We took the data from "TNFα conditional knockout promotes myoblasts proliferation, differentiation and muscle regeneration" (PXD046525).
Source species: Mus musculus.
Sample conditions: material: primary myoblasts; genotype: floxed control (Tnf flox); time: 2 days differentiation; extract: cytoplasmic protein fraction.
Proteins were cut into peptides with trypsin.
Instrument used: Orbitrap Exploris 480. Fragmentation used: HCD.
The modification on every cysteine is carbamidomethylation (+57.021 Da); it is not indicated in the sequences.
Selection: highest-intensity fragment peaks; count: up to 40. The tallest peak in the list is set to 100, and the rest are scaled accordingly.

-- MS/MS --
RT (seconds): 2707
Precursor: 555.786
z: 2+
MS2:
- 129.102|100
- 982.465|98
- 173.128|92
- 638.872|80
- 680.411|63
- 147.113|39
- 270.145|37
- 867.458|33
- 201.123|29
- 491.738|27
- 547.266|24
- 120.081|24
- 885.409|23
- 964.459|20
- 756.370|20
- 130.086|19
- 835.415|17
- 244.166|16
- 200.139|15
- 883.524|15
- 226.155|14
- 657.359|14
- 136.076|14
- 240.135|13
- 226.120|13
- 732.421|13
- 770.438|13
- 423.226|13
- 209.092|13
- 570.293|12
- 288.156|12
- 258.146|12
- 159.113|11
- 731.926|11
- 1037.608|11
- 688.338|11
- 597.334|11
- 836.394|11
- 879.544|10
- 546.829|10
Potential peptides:
  KPEWFFEK (confidence 99%)
Formula: C56H75N11O13
Share of listed intensity explained: 46%
Cleavages seen: 7 of 7
Measured neutral mass: 1109.557 Da
Cleavage: one end was not made by the enzyme
Annotation:
- 129.102: y1-H2O
- 982.465: y7
- 147.113: y1
- 491.738: y7++
- 547.266: parent-NH3++
- 120.081: imm. F
- 885.409: y6
- 964.459: b7
- 756.370: y5
- 130.086: y1-NH3
- 835.415: b6
- 226.155: b2
- 423.226: y3
- 570.293: y4
- 258.146: y2-H2O
- 688.338: b5